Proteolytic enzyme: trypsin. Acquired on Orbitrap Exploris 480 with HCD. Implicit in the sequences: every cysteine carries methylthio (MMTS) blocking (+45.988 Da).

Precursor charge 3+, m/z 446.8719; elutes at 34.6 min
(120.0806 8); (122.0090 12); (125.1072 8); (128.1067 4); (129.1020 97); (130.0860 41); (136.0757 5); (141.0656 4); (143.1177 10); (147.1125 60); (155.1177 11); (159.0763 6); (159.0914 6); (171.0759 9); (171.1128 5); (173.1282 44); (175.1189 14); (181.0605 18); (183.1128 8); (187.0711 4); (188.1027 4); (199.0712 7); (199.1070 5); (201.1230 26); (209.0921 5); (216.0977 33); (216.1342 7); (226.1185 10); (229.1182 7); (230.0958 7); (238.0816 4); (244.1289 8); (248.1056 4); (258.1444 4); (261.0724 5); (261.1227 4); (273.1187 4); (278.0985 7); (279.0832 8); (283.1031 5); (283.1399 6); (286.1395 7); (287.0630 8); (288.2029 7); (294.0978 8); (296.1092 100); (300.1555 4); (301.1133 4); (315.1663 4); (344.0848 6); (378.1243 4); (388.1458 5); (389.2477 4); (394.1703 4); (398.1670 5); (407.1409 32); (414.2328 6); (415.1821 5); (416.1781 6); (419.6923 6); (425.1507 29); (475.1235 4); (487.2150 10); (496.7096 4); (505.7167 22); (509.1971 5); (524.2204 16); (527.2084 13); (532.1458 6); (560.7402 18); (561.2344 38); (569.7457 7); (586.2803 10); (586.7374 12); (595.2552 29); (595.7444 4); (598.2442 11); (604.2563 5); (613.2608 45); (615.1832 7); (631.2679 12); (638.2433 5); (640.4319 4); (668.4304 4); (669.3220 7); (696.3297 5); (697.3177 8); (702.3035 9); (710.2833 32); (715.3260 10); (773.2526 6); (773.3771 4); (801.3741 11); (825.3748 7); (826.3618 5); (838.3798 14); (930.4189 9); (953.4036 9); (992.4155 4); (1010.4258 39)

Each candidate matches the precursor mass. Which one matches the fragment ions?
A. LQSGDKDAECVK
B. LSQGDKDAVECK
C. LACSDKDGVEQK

B

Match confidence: confident
Ions assigned:
y1-H2O	129.1020
y1-NH3	130.0860
int(AV-CO)	143.1177
y1	147.1125
int(DA-CO)	159.0763
int(AV)	171.1128
a2	173.1282
b2-H2O	183.1128
int(DA)	187.0711
int(SQ-CO)	188.1027
b2	201.1230
int(SQ)	216.0977
int(DK-CO)	216.1342
int(VE)	229.1182
int(DK)	244.1289
int(SQG)	273.1187
y2-H2O	278.0985
y2-NH3	279.0832
int(DAV)	286.1395
y2	296.1092
int(AVE)	300.1555
int(QGD)	301.1133
b6 2+	315.1663
int(SQGD)	388.1458
y3-H2O	407.1409
int(KDAV)	414.2328
int(DAVE)	415.1821
int(GDKD)	416.1781
y7 2+	419.6923
y3	425.1507
y9-H2O 2+	496.7096
y9 2+	505.7167
y4	524.2204
y10-H2O 2+	560.7402
y10-NH3 2+	561.2344
y10 2+	569.7457
y5	595.2552
y11-H2O 2+	604.2563
y11 2+	613.2608
y6	710.2833
y7	838.3798
y8	953.4036
y9-H2O	992.4155
y9	1010.4258